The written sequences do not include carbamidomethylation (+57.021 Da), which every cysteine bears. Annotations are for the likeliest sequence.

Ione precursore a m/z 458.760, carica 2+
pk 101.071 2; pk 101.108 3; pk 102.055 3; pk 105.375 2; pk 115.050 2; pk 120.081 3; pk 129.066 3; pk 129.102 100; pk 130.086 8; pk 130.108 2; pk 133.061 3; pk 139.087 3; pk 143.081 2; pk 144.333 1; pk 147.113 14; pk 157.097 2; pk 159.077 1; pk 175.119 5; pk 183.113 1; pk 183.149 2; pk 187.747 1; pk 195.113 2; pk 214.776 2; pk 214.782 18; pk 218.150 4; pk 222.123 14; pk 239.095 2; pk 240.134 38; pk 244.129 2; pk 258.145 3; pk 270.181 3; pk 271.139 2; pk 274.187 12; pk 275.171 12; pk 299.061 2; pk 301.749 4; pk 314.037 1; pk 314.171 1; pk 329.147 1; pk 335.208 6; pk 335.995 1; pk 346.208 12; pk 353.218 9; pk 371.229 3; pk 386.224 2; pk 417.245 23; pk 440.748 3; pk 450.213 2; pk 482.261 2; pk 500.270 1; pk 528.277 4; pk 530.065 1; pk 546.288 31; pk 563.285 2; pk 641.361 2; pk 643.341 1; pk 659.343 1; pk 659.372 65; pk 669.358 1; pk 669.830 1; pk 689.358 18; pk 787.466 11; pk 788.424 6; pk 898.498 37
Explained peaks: 147.113 = y1; 275.171 = y2; 346.208 = y3; 417.245 = y4; 546.288 = y5; 659.372 = y6; 258.145 = b2; 371.229 = b3; 500.270 = b4; 129.102 = y1-H2O; 130.086 = y1-NH3; 528.277 = y5-H2O; 641.361 = y6-H2O; 240.134 = b2-H2O; 353.218 = b3-H2O; 482.261 = b4-H2O; 101.108 = a1; 143.081 = AA internal; 271.139 = AAQ internal; 314.171 = LEA internal; 101.071 = immonium Q; 102.055 = immonium E
Proposed peptides:
1. KELEAAQK | 0.80
2. EKLEAAQK | 0.20
Two adjacent residues could be the other way round.
Precursor neutral mass: 915.505 Da

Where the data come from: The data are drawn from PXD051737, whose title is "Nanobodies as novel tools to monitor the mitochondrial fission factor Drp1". Derived from Homo sapiens. The sample: strain: U2OS; material: cell lysate pull-down (bound fraction); extract: nanotrap immunoprecipitation. The sample was digested using trypsin. Run on Q Exactive HF. Multiply charged fragments may be listed at their singly charged m/z, since the data were charge-deconvoluted.